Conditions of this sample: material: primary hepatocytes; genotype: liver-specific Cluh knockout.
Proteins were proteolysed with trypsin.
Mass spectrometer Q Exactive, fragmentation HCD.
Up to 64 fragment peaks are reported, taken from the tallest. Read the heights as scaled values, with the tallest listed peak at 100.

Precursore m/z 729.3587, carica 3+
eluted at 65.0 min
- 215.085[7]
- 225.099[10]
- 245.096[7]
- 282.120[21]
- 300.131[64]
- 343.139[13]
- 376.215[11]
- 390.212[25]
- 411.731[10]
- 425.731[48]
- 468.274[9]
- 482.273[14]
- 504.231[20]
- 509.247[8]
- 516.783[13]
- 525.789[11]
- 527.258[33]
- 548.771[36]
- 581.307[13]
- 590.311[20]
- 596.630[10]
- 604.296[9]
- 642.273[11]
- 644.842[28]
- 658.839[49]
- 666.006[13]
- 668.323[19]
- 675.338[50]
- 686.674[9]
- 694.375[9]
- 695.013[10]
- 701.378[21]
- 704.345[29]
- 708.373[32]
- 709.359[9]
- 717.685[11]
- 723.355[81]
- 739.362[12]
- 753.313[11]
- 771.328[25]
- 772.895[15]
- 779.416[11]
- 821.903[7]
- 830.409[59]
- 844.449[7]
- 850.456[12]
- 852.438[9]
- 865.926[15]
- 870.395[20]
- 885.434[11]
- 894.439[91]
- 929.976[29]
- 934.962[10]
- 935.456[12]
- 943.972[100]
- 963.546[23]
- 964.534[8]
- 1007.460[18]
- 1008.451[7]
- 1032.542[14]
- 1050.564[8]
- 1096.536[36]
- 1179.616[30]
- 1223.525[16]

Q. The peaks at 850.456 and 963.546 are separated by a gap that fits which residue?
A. The spacing comes out at 113.090. That corresponds to leucine or isoleucine (L/I), residue mass 113.084.

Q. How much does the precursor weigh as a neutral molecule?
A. In daltons, 2185.054, from (m/z − 1.00728) × 3.

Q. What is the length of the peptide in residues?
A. Length: 21 residues.

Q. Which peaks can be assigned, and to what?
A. {"300.131": "y3", "527.258": "y6", "771.328": "y8", "870.395": "y9", "1007.460": "y10", "504.231": "y10 2+", "1223.525": "y12", "779.416": "b7", "390.212": "b7 2+", "850.456": "b8", "425.731": "b8 2+", "963.546": "b9", "482.273": "b9 2+", "1050.564": "b10", "525.789": "b10 2+", "1179.616": "b11", "590.311": "b11 2+", "658.839": "b12 2+", "708.373": "b13 2+", "772.895": "b14 2+", "830.409": "b15 2+", "865.926": "b16 2+", "894.439": "b17 2+", "943.972": "b18 2+", "282.120": "y3-H2O", "509.247": "y6-H2O", "753.313": "y8-H2O", "516.783": "b10-H2O 2+", "581.307": "b11-H2O 2+", "821.903": "b15-NH3 2+", "885.434": "b17-H2O 2+", "934.962": "b18-H2O 2+", "935.456": "b18-NH3 2+", "723.355": "precursor-H2O 3+", "225.099": "SH internal"}

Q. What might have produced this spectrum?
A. EGRVISHAISEHVEDAGVHSG, very high, 99%

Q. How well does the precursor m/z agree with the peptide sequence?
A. Theoretical m/z = 729.3577, thus error = +1.4 ppm.

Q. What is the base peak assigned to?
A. The signal at m/z 943.972 corresponds to b18 2+, namely the first 18 residues (EGRVISHAISEHVEDAGV), charge 2+.

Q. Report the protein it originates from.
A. Carbamoyl-phosphate synthase [ammonia], mitochondrial (Cps1, Q8C196), residues 1184 to 1204.